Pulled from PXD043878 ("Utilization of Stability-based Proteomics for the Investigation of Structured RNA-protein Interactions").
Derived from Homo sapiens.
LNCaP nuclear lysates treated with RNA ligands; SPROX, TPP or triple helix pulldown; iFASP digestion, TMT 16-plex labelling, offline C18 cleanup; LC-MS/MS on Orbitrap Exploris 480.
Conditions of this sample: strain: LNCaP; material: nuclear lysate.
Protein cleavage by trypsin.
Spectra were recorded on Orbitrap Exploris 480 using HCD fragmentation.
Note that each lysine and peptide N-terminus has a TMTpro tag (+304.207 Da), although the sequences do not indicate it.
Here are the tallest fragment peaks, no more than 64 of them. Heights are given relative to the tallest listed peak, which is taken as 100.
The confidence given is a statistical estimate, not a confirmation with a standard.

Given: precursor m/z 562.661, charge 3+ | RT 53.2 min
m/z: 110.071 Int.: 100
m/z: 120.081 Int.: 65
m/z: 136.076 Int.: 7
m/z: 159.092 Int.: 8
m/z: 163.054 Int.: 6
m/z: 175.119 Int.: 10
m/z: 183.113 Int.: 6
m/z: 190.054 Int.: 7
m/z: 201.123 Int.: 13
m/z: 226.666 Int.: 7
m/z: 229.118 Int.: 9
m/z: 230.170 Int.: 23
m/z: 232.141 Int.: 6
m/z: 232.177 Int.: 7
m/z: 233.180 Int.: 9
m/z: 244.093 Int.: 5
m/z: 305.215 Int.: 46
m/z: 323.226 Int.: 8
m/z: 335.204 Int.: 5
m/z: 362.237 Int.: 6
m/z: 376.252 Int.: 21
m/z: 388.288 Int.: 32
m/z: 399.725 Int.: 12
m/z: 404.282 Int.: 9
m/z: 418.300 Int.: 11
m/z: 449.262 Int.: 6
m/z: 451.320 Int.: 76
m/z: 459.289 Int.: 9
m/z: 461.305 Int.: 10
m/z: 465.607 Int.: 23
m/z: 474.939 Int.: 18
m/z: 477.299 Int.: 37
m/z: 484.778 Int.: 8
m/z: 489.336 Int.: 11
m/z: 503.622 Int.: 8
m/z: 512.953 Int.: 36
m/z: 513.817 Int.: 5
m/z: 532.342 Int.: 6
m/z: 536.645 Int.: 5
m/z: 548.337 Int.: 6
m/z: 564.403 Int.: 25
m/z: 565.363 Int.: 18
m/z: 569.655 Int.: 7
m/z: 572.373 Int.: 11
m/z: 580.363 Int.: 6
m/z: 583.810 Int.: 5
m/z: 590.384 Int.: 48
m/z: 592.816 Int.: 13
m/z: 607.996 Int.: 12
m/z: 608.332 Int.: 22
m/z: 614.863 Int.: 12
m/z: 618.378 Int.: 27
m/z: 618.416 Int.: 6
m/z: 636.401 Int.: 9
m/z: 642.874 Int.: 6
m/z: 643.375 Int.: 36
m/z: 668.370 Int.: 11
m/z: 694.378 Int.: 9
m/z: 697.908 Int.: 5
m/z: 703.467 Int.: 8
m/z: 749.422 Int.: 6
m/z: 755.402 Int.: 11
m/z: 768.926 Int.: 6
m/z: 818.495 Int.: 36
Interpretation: ATILDLSCNK
Assignment confidence: firm, 99%
Competing matches: none
Mods: only the fixed ones
Molecular formula: C61[13C]14H130N14[15N]4O22S
Monoisotopic mass: 1684.9679 Da
Bonds covered: 9 of 9
Protein: Leucine-rich repeat-containing protein 59 (LRRC59, Q96AG4)
Identified fragments: y1 451.320, y2 565.363, y3 668.370, y4 755.402, b1 376.252, b2 477.299, b3 590.384, b4 703.467, b5 818.495, y2-NH3 548.337, b2-H2O 459.289, b3-H2O 572.373, whole tag 305.215